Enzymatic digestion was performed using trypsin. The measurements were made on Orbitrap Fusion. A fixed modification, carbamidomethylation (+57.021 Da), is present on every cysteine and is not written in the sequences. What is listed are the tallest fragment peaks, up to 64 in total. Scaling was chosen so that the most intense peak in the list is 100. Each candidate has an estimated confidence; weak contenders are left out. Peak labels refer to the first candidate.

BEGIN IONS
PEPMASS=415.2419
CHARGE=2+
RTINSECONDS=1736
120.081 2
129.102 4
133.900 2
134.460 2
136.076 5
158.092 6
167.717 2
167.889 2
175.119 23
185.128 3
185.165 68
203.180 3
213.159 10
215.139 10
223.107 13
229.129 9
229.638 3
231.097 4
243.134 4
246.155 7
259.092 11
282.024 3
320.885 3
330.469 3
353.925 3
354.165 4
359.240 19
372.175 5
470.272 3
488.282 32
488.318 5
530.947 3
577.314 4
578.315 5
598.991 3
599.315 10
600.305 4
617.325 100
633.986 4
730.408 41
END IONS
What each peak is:
* 158.09 = y1-NH3
* 175.12 = y1
* 185.13 = int(IA)
* 185.17 = a2
* 213.16 = b2
* 215.14 = int(LE-CO)
* 229.13 = y2-NH3
* 231.10 = int(EE-CO)
* 243.13 = int(LE)
* 246.16 = y2
* 259.09 = int(EE)
* 354.17 = int(LEE-H2O)
* 359.24 = y3
* 372.18 = int(LEE)
* 470.27 = y4-H2O
* 488.28 = y4
* 599.32 = y5-H2O
* 617.33 = y5
* 730.41 = y6
Putative peptide: VLEEIAR 99%
Mods: none
Mass error: -1.5 ppm
Intensity explained: 82%
Observed mass: 828.469 Da